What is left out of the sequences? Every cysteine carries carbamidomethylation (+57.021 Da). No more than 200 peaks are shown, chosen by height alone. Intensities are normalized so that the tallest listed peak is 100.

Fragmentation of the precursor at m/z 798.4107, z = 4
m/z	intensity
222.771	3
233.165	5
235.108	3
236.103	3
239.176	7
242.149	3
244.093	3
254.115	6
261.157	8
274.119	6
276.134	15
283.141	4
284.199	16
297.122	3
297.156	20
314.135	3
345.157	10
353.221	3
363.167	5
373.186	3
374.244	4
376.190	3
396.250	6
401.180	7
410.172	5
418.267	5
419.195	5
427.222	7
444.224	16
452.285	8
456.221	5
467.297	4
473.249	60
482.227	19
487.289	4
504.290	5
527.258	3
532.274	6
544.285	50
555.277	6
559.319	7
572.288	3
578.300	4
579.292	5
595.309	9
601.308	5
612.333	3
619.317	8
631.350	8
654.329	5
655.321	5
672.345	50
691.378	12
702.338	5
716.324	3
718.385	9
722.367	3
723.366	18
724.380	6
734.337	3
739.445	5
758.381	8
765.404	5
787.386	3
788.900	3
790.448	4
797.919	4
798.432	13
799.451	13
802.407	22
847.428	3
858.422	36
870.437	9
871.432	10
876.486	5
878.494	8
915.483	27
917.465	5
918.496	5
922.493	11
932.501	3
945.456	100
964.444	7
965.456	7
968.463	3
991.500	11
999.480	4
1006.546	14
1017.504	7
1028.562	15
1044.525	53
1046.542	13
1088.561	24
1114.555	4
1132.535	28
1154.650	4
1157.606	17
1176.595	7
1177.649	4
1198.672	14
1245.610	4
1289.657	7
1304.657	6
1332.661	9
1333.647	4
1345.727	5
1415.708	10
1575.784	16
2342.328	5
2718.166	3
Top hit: IAVPAPTDIQFFDISPSSFIVSWQAPNSR (prob. 99%)
Modified residues: none | Chemical formula: C148H220N36O43 | Precursor error: +0.1 ppm | Matched intensity: 52% | Bond coverage: 16 of 28 | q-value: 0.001 | Protein: Fibronectin (fn1b, A2CEW3) | Position in protein: 1828-1856
Peak identities:
- 233.165: internal-FI-CO
- 235.108: internal-SF
- 242.149: internal-IQ
- 261.157: internal-FI
- 274.119: internal-SW
- 276.134: internal-QF
- 283.141: internal-APN
- 284.199: b3
- 297.156: internal-QAP
- 314.135: internal-PTD
- 373.186: internal-VSW
- 376.190: y3
- 410.172: internal-FFD
- 419.195: internal-PSSF
- 452.285: b5
- 456.221: y4-NH3
- 473.249: y4
- 482.227: internal-PAPTD
- 527.258: y5-NH3
- 532.274: internal-PSSFI
- 544.285: y5
- 555.277: internal-PTDIQ
- 595.309: internal-PAPTDI
- 654.329: y6-H2O
- 655.321: y6-NH3
- 672.345: y6
- 765.404: b8
- 858.422: y7
- 878.494: b9
- 945.456: y8
- 1006.546: b10
- 1044.525: y9
- 1157.606: y10
- 1304.657: y11
- 1415.708: b13
- 1575.784: y14

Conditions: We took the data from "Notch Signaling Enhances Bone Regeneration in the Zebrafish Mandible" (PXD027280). The specimen is from Danio rerio. Conditions of this sample: material: regenerating mandible tissue. For digestion, trypsin was used. MS/MS acquired on Q Exactive HF. Multiply charged fragments may be listed at their singly charged m/z, since the data were charge-deconvoluted.